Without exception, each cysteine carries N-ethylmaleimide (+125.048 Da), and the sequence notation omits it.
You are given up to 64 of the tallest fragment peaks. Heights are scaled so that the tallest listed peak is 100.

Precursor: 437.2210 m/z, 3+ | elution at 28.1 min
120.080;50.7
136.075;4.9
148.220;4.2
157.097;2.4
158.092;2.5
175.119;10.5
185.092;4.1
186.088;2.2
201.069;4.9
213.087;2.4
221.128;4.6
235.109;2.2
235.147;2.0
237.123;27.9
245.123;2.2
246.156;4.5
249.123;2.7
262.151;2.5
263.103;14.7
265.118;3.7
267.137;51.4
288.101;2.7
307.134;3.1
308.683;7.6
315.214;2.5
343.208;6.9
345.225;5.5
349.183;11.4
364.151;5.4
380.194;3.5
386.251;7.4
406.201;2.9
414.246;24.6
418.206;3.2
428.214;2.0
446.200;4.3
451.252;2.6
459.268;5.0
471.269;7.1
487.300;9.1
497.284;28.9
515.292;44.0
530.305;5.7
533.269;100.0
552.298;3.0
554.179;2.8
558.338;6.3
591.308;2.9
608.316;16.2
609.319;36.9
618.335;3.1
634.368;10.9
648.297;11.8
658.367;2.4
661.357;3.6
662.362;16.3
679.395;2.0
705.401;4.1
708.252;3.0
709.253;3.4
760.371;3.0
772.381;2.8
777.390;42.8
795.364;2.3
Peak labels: 175.119: y1+ +R, 262.151: y2+ +S, 349.183: y3+ +S, 533.269: y5+ +PS, 267.137: y5++, 648.297: y6+ +D, 795.364: y7+ +F, 343.208: b3+ +RSV, 414.246: b4+ +A, 515.292: b5+ +T, 662.362: b6+ +F, 777.390: b7+ +D, 158.092: y1-NH3+, 245.123: y2-NH3+, 418.206: y4-H2O+, 497.284: b5-H2O+, 380.194: b7-H2O++, 315.214: a3+, 386.251: a4+, 487.300: a5+, 634.368: a6+, 157.097: int PS-CO, 185.092: int PS, 213.087: int DP, 221.128: int TF-CO, 235.109: int FD-CO, 249.123: int TF, 263.103: int FD, 364.151: int TFD, 120.080: imm F
Top hit: RSVATFDPSSSR
Confidence: secure, 99%
Alternatives: n/a
PTMs: none; Chemical formula: C54H88N18O20; Explained intensity: 71%; Bonds covered: 8 of 11; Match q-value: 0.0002; Precursor neutral mass: 1308.641 Da; Order not shown by the fragments: R1-V3, P8-S9

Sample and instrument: The study covers Yarrowia lipolytica and Rhodotorula toruloides. Recorded for this sample: strain: IFO0880; material: cells; method: label-free data-dependent acquisition, Orbitrap Fusion Lumos. The enzyme used for digestion was trypsin. Fragmented using HCD.